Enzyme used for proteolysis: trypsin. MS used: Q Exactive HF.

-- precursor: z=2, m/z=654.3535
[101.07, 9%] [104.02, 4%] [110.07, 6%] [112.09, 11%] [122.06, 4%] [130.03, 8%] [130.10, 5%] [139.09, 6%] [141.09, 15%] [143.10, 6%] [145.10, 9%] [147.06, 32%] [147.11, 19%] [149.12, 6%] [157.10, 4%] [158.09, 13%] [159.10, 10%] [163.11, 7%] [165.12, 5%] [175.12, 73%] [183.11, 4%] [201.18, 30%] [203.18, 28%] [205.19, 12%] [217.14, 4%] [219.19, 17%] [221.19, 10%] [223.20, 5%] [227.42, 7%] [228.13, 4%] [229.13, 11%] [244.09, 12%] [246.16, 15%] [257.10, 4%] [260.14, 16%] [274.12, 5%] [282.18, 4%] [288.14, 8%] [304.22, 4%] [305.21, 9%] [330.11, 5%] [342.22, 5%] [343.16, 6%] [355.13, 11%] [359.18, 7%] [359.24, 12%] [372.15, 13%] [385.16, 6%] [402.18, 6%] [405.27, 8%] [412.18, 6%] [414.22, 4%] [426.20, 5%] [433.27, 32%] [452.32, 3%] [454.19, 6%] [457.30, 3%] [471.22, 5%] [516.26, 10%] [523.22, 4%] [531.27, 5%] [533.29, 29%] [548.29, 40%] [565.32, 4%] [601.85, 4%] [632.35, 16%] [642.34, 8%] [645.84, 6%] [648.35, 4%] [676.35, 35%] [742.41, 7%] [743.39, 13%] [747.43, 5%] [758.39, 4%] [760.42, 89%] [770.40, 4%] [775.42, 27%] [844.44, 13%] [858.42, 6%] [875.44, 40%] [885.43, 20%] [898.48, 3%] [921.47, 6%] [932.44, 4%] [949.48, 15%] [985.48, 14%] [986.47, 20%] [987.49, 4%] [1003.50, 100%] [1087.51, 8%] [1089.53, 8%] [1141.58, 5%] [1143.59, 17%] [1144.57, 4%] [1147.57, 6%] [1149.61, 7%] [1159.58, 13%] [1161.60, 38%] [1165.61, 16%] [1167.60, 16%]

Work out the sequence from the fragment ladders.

With a charge of 2+, the precursor at m/z 654.3535 amounts to 1306.692 Da as a neutral molecule.

Series: y; read from: C-terminus; start: water plus a proton (19.018):
y1 175.12: +156.10 = R
y2 246.16: +71.04 = A
y3 359.24: +113.08 = L/I
y 533.29: +174.05 = perhaps S + S
y 632.35: +99.06 = V
y 760.42: +128.07 = Q
y 875.44: +115.02 = D
Intact peptide (MH+) less the final y ion: 432.26 = Q with the terminal +304.21

Take a proton (1.007) as the start and read the b series from the N-terminus:
b1 433.27: +432.26 = Q with the terminal +304.21
b2 548.29: +115.02 = D
b3 676.35: +128.06 = Q
b4 775.42: +99.07 = V
b 949.48: +174.06 = perhaps S + S
MH+ less water exceeds the last b ion by 340.21, corresponding to a gap, left open

So far the sequence reads (+304.21)-QDQV<gap 174.06>LAR, with masses in place of the unread parts. L = Leu or Ile.

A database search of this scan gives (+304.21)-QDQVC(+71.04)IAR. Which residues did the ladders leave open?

- C(+71.04): calculated 174.046, observed 174.06
The peptide's calculated mass is 1306.697 Da.

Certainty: probable, 90%
Ions assigned:
m/z 101.07: Q immonium
m/z 112.09: R-17 immonium
m/z 158.09: y1-17
m/z 175.12: y1
m/z 229.13: y2-17
m/z 246.16: y2
m/z 342.22: y3-17
m/z 343.16: int DQV
m/z 359.18: int C(+71.04)IA
m/z 359.24: y3
m/z 402.18: int QVC(+71.04)
m/z 405.27: a1
m/z 433.27: b1
m/z 516.26: y4-17
m/z 531.27: b2-17
m/z 533.29: y4
m/z 548.29: b2
m/z 632.35: y5
m/z 645.84: p-17^2+
m/z 676.35: b3
m/z 743.39: y6-17
m/z 747.43: a4
m/z 758.39: b4-17
m/z 760.42: y6
m/z 775.42: b4
m/z 858.42: y7-17
m/z 875.44: y7
m/z 921.47: a5
m/z 932.44: b5-17
m/z 949.48: b5